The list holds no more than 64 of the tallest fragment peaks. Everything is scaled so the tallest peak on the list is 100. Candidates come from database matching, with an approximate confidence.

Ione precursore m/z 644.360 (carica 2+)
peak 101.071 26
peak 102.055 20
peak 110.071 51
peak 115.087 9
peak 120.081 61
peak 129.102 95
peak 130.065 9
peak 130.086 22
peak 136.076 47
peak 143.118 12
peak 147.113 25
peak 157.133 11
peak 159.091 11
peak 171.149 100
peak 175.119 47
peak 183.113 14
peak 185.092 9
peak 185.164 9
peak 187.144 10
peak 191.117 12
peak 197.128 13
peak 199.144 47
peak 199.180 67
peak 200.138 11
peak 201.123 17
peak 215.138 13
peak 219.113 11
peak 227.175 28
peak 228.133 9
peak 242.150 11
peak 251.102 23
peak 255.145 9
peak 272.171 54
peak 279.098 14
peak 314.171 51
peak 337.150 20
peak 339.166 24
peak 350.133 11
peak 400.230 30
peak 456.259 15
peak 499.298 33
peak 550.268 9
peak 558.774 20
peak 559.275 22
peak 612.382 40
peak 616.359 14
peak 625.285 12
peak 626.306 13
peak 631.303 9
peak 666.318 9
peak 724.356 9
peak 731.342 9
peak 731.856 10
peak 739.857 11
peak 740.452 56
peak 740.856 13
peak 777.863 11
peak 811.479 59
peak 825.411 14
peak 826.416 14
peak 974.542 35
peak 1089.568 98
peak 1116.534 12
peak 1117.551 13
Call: VVDYAQLVQPR (confidence 90%)
Modifications: none | Molecular formula: C58H94N16O17 | Calculated monoisotopic mass: 1286.6983 Da | Explained intensity: 46% | Cleavages seen: 8 of 10 | Protein match: Adenylate kinase 9 (AK9, Q5TCS8) | Species: Homo sapiens | Observed mass: 1286.705 Da | Order not fixed by the main ion series: A5-Q6
Marked peaks:
| m/z | ion |
|---|---|
| 101.071 | imm. Q |
| 136.076 | imm. Y |
| 171.149 | a2 |
| 175.119 | y1 |
| 199.144 | b2 |
| 200.138 | int(VQ-CO) |
| 228.133 | int(VQ) |
| 242.150 | int(QL) |
| 251.102 | int(DY-CO) |
| 255.145 | y2-NH3 |
| 272.171 | y2 |
| 279.098 | int(DY) |
| 314.171 | b3 |
| 350.133 | int(DYA) |
| 400.230 | y3 |
| 499.298 | y4 |
| 612.382 | y5 |
| 811.479 | y7 |
| 974.542 | y8 |
| 1089.568 | y9 |

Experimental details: Source organism: Homo sapiens. Sample details: material: ejaculated spermatozoa. Digestion was done with trypsin. The data were collected using HCD fragmentation.